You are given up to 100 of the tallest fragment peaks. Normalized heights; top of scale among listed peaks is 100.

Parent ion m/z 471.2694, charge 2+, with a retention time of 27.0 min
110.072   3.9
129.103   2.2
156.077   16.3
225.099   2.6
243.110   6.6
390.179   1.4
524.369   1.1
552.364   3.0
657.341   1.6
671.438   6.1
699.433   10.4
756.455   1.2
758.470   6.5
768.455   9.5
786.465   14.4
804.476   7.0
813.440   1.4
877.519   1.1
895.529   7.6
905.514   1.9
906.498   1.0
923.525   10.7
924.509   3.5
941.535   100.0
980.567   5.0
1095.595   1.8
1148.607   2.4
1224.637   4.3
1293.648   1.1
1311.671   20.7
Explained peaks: y1 +H at 156.077 | y2 +S at 243.110 | y3 +F at 390.179 | y6 +GPL at 657.341 | y7 +R at 813.440 | b5 at 552.364 | b6 +F at 699.433 | b7 +S at 786.465 | y2-H2O at 225.099 | b7-H2O at 768.455 | a5 at 524.369 | a6 at 671.438 | a7 at 758.470 | p at 941.535 | immonium H at 110.072
Top candidate: KRGPLFSH
Probability: 99%
Other candidates: none found
Theoretical neutral mass: 940.5243 Da; Precursor mass error: -0.0 ppm; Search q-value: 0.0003; Protein match: Zinc transporter ZIP6 (SLC39A6, Q13433); Taxon: Homo sapiens; Measured neutral mass: 940.524 Da; Stretches of unproven order: G3-L5

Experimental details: The sample under study is from Homo sapiens. The sample: strain: HCT116; material: colon cancer cells. Keep in mind that nobody digested this sample with a protease before measuring it. Instrument: Orbitrap Fusion Lumos.